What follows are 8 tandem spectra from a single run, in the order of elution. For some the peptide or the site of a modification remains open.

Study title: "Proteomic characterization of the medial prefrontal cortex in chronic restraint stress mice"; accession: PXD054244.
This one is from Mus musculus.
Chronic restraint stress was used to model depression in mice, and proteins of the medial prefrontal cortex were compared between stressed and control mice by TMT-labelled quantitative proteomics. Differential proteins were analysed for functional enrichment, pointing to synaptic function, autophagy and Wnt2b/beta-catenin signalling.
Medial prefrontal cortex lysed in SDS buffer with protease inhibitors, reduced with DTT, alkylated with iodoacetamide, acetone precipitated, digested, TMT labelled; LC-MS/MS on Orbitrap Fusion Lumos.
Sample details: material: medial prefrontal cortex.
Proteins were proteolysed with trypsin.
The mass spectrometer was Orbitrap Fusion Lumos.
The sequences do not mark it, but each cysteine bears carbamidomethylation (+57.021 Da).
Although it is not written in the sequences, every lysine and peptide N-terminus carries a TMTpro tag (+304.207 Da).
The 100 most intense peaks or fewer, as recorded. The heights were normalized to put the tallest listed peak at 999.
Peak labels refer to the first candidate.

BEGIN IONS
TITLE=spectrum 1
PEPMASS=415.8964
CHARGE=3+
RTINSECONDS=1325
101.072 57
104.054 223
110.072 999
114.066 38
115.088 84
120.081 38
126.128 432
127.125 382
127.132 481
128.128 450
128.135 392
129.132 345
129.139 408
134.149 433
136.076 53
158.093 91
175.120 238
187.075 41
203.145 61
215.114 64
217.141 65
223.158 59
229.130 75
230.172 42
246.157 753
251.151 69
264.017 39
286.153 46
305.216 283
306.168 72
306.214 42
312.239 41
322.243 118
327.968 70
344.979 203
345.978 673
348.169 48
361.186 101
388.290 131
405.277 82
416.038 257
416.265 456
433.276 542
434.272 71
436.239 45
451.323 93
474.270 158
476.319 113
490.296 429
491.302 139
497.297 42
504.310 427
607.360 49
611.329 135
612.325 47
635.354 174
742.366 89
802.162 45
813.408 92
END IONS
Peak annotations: 101.072 is Imm-Q; 104.054 is Imm-M; 110.072 is Imm-H; 126.128 is reporter; 127.125 is reporter; 127.132 is reporter; 128.128 is reporter; 128.135 is reporter; 129.132 is reporter; 129.139 is reporter; 134.149 is reporter; 158.093 is y_1-NH3; 175.120 is y_1; 223.158 is int(HL-CO); 229.130 is y_2-NH3; 246.157 is y_2; 251.151 is int(HL); 305.216 is tag ion; 306.168 is y_5^2+; 361.186 is y_3; 405.277 is a_1; 433.276 is b_1; 474.270 is y_4; 476.319 is a_2; 504.310 is b_2; 607.360 is a_3; 611.329 is y_5; 635.354 is b_3; 742.366 is y_6; 813.408 is y_7
Best candidate: QAMHLDAR
Reliability: 0.99
Formula: C46[13C]7H89N15[15N]2O15S
Order not shown by the fragments: none

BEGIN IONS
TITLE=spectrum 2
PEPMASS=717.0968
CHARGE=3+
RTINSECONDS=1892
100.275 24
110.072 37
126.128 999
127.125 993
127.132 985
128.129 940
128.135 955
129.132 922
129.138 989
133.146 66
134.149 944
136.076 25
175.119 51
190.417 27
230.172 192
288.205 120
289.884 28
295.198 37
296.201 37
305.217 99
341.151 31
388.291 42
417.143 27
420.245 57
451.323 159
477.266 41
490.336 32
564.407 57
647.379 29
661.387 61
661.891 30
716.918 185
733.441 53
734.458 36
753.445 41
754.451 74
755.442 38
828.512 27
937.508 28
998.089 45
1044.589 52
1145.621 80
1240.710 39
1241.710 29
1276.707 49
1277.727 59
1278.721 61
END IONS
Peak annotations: 126.128 is reporter; 127.125 is reporter; 127.132 is reporter; 128.129 is reporter; 128.135 is reporter; 129.132 is reporter; 129.138 is reporter; 133.146 is reporter; 134.149 is reporter; 136.076 is Imm-Y; 305.217 is tag ion; 420.245 is b_1; 451.323 is y_1; 477.266 is b_2; 564.407 is y_2; 661.387 is b_7^2+; 661.891 is b_7^2+ isotope; 828.512 is y_4; 1044.589 is y_6; 1240.710 is y_8; 1241.710 is y_8 isotope
Best candidate: DGKPVSEYTIK
Reliability: 0.99
Formula: C79[13C]21H164N16[15N]6O28
Order not shown by the fragments: P4-V5, S6-E7, Y8-T9

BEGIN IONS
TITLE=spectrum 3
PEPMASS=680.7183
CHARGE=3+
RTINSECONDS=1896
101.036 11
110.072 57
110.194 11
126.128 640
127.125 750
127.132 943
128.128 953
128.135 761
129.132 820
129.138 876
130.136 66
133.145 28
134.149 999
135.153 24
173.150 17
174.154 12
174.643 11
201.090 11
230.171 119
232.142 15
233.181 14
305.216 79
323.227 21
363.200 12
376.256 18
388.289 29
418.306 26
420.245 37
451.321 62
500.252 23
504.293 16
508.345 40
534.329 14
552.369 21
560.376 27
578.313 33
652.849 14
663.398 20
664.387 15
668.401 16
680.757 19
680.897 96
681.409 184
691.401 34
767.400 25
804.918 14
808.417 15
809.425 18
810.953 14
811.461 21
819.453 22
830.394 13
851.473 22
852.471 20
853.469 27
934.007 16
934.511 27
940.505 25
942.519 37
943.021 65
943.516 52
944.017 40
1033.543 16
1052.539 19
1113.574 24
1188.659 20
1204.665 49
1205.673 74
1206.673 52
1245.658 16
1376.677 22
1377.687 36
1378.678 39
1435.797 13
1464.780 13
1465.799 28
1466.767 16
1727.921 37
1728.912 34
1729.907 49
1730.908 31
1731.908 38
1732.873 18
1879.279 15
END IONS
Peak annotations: 126.128 is reporter; 127.125 is reporter; 127.132 is reporter; 128.128 is reporter; 128.135 is reporter; 129.132 is reporter; 129.138 is reporter; 130.136 is reporter; 133.145 is reporter; 134.149 is reporter; 135.153 is reporter; 305.216 is tag ion; 420.245 is b_1; 451.321 is y_1; 504.293 is y_6^2+; 508.345 is y_2; 578.313 is b_3; 652.849 is b_9^2+; 663.398 is a_4; 691.401 is b_4; 810.953 is y_12^2+; 811.461 is y_12^2+ isotope; 819.453 is b_5; 851.473 is y_5; 852.471 is y_5 isotope; 1033.543 is b_7; 1204.665 is y_8-NH3
Best candidate: DTGIQVDRDLDGK
Reliability: 0.99
Formula: C74[13C]14H148N20[15N]4O30
Order not shown by the fragments: T2-G3, V6-D7, L10-D11

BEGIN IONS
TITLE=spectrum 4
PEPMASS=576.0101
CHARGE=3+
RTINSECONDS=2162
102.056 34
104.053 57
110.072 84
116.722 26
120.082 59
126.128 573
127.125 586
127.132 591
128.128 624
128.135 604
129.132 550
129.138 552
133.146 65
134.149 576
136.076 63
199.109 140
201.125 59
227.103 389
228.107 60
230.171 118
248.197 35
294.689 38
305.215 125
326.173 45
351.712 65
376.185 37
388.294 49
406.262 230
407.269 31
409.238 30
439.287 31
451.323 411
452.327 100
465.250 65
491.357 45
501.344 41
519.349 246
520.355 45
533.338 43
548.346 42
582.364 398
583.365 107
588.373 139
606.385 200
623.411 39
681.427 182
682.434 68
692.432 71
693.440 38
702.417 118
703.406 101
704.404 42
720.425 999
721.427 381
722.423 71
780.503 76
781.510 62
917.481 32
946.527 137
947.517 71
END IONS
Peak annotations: 102.056 is Imm-E; 104.053 is Imm-M; 126.128 is reporter; 127.125 is reporter; 127.132 is reporter; 128.128 is reporter; 128.135 is reporter; 129.132 is reporter; 129.138 is reporter; 133.146 is reporter; 134.149 is reporter; 199.109 is int(PE-CO); 201.125 is int(IS); 227.103 is int(PE); 228.107 is int(PE) isotope; 305.215 is tag ion; 326.173 is int(PEV); 406.262 is b_1; 407.269 is b_1 isotope; 451.323 is y_1; 452.327 is y_1 isotope; 491.357 is a_2; 501.344 is b_2-H2O; 519.349 is b_2; 520.355 is b_2 isotope; 582.364 is y_2; 583.365 is y_2 isotope; 588.373 is b_3-H2O; 606.385 is b_3; 681.427 is y_3; 682.434 is y_3 isotope; 692.432 is a_4; 693.440 is a_4 isotope; 702.417 is b_4-H2O; 703.406 is b_4-NH3; 704.404 is b_4-NH3 isotope; 720.425 is b_4; 721.427 is b_4 isotope; 780.503 is y_4; 781.510 is y_4 isotope; 946.527 is b_6
Best candidate: TISNPEVVMK
Reliability: 0.99
Formula: C64[13C]14H134N14[15N]4O22S
Order not shown by the fragments: P5-E6

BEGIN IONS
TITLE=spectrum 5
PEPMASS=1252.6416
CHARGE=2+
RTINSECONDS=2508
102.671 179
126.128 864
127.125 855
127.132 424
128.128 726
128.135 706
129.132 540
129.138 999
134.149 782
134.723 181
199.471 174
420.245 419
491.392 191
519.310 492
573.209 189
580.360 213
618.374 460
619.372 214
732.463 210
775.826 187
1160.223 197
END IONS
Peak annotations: 126.128 is reporter; 127.125 is reporter; 127.132 is reporter; 128.128 is reporter; 128.135 is reporter; 129.132 is reporter; 129.138 is reporter; 134.149 is reporter; 420.245 is b_1; 519.310 is b_2; 580.360 is y_2; 618.374 is b_3; 619.372 is b_3 isotope
Best candidate: DVVIQDDDVECTMVEK isolated at M+1
Reliability: 0.40
Runners-up: DVVLIDDDVECTM(+15.99)VEK (confidence 0.20); another sequence or form (confidence 0.40)

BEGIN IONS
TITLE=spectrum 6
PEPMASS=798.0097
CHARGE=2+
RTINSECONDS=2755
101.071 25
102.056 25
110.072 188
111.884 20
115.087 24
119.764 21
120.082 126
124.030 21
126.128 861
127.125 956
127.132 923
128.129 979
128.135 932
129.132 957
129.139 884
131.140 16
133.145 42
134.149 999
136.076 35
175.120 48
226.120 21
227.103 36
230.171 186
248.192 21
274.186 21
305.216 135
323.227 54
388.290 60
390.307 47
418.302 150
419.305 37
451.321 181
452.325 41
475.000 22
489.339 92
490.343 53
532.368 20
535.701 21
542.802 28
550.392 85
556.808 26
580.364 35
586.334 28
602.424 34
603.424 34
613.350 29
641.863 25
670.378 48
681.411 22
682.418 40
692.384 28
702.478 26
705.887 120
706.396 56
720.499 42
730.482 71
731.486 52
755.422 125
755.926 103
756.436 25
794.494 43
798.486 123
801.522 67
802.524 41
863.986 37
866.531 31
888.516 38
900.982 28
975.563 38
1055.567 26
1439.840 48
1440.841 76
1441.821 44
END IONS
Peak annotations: 101.071 is Imm-Q; 102.056 is Imm-E; 126.128 is reporter; 127.125 is reporter; 127.132 is reporter; 128.129 is reporter; 128.135 is reporter; 129.132 is reporter; 129.139 is reporter; 131.140 is reporter; 133.145 is reporter; 134.149 is reporter; 305.216 is tag ion; 390.307 is a_1; 418.302 is b_1; 419.305 is b_1 isotope; 451.321 is y_1; 452.325 is y_1 isotope; 489.339 is b_2; 490.343 is b_2 isotope; 580.364 is y_2; 602.424 is b_3; 681.411 is y_3; 730.482 is b_4; 731.486 is b_4 isotope; 794.494 is y_4; 801.522 is b_5; 802.524 is b_5 isotope
Best candidate: LALQALTEK
Reliability: 0.99
Formula: C60[13C]14H129N13[15N]4O20
Order not shown by the fragments: none

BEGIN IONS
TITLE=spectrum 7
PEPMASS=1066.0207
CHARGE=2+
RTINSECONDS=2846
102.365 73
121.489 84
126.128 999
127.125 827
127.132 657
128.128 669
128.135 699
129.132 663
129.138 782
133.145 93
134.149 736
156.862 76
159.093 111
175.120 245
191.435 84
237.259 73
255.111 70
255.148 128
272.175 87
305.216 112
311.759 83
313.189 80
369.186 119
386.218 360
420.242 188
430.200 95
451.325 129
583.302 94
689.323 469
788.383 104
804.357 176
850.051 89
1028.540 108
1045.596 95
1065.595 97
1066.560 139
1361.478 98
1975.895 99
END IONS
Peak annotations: 126.128 is reporter; 127.125 is reporter; 127.132 is reporter; 128.128 is reporter; 128.135 is reporter; 129.132 is reporter; 129.138 is reporter; 133.145 is reporter; 134.149 is reporter; 175.120 is y_1; 255.148 is y_2-NH3; 272.175 is y_2; 305.216 is tag ion; 313.189 is int(QLA); 369.186 is y_3-NH3; 386.218 is y_3; 420.242 is b_1; 583.302 is b_2; 689.323 is y_6; 804.357 is y_7; 1028.540 is b_6
Best candidate: DYFGLQLADDSTDNPR
Reliability: 0.99
Formula: C86[13C]7H140N22[15N]2O33
Order not shown by the fragments: F3-Q6, L7-D9, S11-D13

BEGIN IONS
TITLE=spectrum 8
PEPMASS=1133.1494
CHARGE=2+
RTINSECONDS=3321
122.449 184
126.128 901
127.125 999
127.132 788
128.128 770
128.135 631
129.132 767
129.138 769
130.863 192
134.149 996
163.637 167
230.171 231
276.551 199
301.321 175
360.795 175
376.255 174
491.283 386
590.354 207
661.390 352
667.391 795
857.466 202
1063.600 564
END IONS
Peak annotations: 126.128 is reporter; 127.125 is reporter; 127.132 is reporter; 128.128 is reporter; 128.135 is reporter; 129.132 is reporter; 129.138 is reporter; 134.149 is reporter; 376.255 is b_1; 491.283 is b_2; 590.354 is b_3; 661.390 is b_4; 667.391 is y_6; 1063.600 is y_10
Best candidate: ADVAVESLIPGLEPPVAQR
Reliability: 0.90
Formula: C95[13C]7H170N24[15N]2O31
Order not shown by the fragments: V5-I9, P10-E13, P14-R19